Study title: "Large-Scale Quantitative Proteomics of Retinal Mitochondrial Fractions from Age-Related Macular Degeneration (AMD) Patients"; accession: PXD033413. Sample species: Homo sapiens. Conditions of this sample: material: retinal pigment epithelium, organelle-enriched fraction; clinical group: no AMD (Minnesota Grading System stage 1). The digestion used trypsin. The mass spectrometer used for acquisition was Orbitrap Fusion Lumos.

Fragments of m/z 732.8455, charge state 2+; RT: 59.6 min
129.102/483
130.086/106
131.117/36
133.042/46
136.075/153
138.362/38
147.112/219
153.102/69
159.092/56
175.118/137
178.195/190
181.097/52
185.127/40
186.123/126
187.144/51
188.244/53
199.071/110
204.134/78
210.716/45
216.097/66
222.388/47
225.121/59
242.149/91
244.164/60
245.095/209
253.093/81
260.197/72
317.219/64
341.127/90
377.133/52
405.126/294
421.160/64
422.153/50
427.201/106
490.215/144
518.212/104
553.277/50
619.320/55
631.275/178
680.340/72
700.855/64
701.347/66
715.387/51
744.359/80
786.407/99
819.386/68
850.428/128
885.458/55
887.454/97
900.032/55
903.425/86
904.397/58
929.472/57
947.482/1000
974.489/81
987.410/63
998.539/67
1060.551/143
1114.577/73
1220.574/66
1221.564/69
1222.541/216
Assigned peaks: y1 at 147.112; y2 at 204.134; y3 at 317.219; y8 at 850.428; y9 at 947.482; b2 at 245.095; b3 at 405.126; b4 at 518.212; y1-H2O at 129.102; y1-NH3 at 130.086; y2-H2O at 186.123; y9-H2O at 929.472; b2-CH4SO at 181.097; b3-CH4SO at 341.127; a3 at 377.133; a4 at 490.215; int PPSYAD at 631.275; imm C(cam) at 133.042; imm Y at 136.075
Possible peptides: {"PM(ox)C(cam)IPPSYADLGK": "strong", "P(ox)MC(cam)IPPSYADLGK": "very weak"}
The site of the modification is ambiguous.
Mods: oxidation on M2 and carbamidomethylation on C3
Matched intensity: 52%
Protein: Non-selective voltage-gated ion channel VDAC2 (VDAC2, P45880)
Species: Homo sapiens
Stretches of unproven order: P1-M2, P6-D10